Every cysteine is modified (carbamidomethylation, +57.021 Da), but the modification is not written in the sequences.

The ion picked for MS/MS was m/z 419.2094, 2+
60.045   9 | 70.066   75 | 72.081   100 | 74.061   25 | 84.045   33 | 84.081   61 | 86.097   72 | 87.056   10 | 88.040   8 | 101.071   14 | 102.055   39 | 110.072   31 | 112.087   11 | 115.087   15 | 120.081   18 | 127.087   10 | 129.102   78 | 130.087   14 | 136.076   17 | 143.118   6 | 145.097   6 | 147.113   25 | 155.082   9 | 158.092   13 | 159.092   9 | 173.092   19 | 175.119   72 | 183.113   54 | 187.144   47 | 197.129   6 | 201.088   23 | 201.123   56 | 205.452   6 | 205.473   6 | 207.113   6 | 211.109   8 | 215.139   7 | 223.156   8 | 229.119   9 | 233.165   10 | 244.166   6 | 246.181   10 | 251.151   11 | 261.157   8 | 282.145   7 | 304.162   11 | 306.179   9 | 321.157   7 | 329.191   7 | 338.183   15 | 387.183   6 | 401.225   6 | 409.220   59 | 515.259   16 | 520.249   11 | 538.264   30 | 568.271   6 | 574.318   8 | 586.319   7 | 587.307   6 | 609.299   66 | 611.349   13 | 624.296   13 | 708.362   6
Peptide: EVAEAYR
Match confidence: almost certain, 99%
Chemical formula: C36H56N10O13 | Monoisotopic mass: 836.4028 Da | Intensity explained: 40% | Cleavages seen: 6 of 6 | Measured neutral mass: 836.404 Da
Marked peaks: 72.081 is imm. V | 175.119 is y1 | 609.299 is y5 | 409.220 is y3 | 201.123 is a2 | 102.055 is a1 | 84.045 is imm. E-H2O | 538.264 is y4 | 136.076 is imm. Y | 338.183 is y2 | 158.092 is y1-NH3 | 520.249 is y4-H2O | 112.087 is imm. R-NH3 | 229.119 is b2 | 211.109 is b2-H2O | 321.157 is y2-NH3 | 282.145 is b3-H2O | 708.362 is y6

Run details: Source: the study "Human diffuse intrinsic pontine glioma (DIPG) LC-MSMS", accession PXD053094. Species of origin: Homo sapiens. Sample details: material: anti-Flag immunoprecipitate from whole-cell lysate; extract: Flag affinity pull-down, SDS-PAGE gel bands. Digested with trypsin. The peptide ions were fragmented by HCD; the mass spectrometer was Q Exactive HF.